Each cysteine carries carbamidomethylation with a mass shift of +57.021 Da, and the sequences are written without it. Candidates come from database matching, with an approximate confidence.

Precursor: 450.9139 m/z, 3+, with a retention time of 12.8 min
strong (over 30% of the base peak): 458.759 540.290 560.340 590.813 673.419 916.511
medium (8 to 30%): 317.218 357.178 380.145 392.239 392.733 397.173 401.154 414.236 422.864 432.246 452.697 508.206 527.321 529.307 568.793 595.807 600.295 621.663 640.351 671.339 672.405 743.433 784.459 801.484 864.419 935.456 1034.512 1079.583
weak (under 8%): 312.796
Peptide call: AVTYDQIKDAVK - 99%
Mods: none; Molecular formula: C60H99N15O20; Monoisotopic mass: 1349.7191 Da; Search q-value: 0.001; Measured neutral mass: 1349.720 Da
Peak labels: y3+ at 317.22; internal-DQI at 357.18; internal-TYD at 380.15; y7-H2O++ at 392.24; y7-NH3++ at 392.73; y4-H2O+ at 414.24; y4+ at 432.25; y8++ at 458.76; internal-TYDQ at 508.21; y9++ at 540.29; y5+ at 560.34; y10++ at 590.81; y11++ at 640.35; y6+ at 673.42; y7-NH3+ at 784.46; y7+ at 801.48; y8+ at 916.51; b9+ at 1034.51; y9+ at 1079.58

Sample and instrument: Conditions of this sample: organism: Aspergillus nidulans. Enzyme used for proteolysis: trypsin. Peptides were fragmented with HCD and the spectra were recorded on Q Exactive.